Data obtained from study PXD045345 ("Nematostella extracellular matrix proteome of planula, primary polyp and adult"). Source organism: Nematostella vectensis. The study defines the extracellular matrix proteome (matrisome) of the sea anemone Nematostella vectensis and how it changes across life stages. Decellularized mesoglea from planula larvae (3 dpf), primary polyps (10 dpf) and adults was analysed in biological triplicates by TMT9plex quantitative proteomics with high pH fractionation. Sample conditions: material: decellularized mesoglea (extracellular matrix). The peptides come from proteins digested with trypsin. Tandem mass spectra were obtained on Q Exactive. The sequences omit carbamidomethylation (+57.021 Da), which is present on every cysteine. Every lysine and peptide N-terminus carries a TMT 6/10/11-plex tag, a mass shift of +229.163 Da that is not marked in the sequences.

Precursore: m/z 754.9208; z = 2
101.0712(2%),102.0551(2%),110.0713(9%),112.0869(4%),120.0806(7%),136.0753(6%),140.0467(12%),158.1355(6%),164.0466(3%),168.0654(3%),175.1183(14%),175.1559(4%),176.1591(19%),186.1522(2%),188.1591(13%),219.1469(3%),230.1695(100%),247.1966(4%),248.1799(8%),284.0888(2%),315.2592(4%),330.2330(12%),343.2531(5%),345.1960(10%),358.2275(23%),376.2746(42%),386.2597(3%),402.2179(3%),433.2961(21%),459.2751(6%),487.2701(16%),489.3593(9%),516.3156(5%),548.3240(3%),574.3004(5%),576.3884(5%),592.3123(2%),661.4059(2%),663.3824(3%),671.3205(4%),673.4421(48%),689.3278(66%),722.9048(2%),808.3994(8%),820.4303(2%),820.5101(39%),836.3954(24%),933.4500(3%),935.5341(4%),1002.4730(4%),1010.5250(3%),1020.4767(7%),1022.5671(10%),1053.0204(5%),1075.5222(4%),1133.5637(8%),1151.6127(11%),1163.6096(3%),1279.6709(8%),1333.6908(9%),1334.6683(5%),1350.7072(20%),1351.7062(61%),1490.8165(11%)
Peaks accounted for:
m/z 376.27: y1
m/z 489.36: y2
m/z 576.39: y3
m/z 673.44: y4
m/z 820.51: y5
m/z 935.53: y6
m/z 1022.57: y7
m/z 1151.61: y8
m/z 358.23: b1
m/z 487.27: b2
m/z 574.30: b3
m/z 689.33: b4
m/z 836.40: b5
m/z 933.45: b6
m/z 1020.48: b7
m/z 1133.56: b8
m/z 671.32: b4-H2O
m/z 1002.47: b7-H2O
m/z 330.23: a1
m/z 459.28: a2
m/z 808.40: a5
m/z 101.07: imm Q
m/z 102.06: imm E
m/z 120.08: imm F
m/z 230.17: whole tag
Candidates, best first:
- QESDFPSLK, very high, 99%
Molecular formula: C62[13C]8H111N13[15N]2O21; Calculated mass: 1507.8288 Da; Cleavages seen: 8 of 8; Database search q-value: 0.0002; Source protein: Rho-GAP domain-containing protein (NEMVEDRAFT_v1g121734, A7SKK0); Protein positions: 58-66; Precursor neutral mass: 1507.827 Da; Residues the ladder does not order: none